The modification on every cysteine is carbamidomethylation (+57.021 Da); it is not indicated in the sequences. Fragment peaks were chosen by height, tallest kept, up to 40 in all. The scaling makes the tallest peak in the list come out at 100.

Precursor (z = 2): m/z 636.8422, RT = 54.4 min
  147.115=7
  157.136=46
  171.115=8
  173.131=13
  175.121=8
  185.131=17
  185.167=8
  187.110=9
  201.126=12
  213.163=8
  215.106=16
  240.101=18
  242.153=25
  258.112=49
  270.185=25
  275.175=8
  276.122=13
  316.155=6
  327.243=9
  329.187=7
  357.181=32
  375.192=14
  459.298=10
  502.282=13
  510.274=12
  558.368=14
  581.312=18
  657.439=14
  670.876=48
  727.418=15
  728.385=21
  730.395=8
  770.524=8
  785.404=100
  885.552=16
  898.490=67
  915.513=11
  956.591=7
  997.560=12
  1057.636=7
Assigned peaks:
y1 175.121
y4 510.274
y5 581.312
y6 728.385
y7 785.404
y8 898.490
y9 997.560
b3 276.122
b4 375.192
b3-H2O 258.112
b4-H2O 357.181
internal LG 171.115
internal TV-CO 173.131
internal VL-CO 185.167
internal TV 201.126
internal VL 213.163
internal VLG 270.185
Potential peptides:
1. SSTVLGFAFTSR, probability 0.99
Modifications: none
Molecular formula: C57H89N15O18
Calculated mass: 1271.6510 Da
Error: +14.8 ppm
Explained intensity: 55%
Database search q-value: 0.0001
Taxon: Carnobacterium divergens
Measured neutral mass: 1271.670 Da
Probable second peptide in the scan: VDTADLVVALGAK [z=2] - y1 147.115, b2 215.106, y3 275.175, b3 316.155, y5 459.298, y6 558.368, y7 657.439, y8 770.524, y9 885.552, y10 956.591, y11 1057.636

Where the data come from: For digestion, trypsin was used. Instrument and fragmentation method: Q Exactive HF-X, HCD.